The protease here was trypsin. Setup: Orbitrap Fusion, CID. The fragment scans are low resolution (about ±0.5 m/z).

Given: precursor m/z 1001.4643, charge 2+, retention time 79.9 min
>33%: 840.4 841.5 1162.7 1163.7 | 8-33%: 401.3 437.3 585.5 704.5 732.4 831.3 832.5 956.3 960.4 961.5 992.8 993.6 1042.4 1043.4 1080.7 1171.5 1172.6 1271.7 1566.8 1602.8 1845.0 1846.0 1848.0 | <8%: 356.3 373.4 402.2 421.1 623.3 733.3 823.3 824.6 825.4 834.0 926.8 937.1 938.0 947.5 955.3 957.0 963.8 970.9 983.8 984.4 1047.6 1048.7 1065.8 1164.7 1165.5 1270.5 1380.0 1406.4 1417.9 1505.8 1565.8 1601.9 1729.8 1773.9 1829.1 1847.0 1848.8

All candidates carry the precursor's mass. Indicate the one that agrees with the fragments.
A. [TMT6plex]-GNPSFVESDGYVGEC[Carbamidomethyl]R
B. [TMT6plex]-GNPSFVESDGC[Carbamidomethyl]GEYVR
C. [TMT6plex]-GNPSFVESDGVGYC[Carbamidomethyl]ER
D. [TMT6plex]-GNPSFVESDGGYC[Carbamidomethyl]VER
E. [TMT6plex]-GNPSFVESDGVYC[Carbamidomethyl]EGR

B, peptide [TMT6plex]-GNPSFVESDGC[Carbamidomethyl]GEYVR.

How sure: 99%
Assignments: 437.3 is y3; 623.3 is y5; 840.4 is y7; 955.3 is y8; 1042.4 is y9; 1171.5 is y10; 1270.5 is y11; 401.3 is b2; 585.5 is b4; 732.4 is b5; 831.3 is b6; 960.4 is b7; 1047.6 is b8; 1162.7 is b9; 1565.8 is b13; 373.4 is a2; 704.5 is a5; 992.8 is parent-H2O 2+; 402.2 is b2 iso1; 733.3 is b5 iso1; 841.5 is y7 iso1; 1172.6 is y10 iso1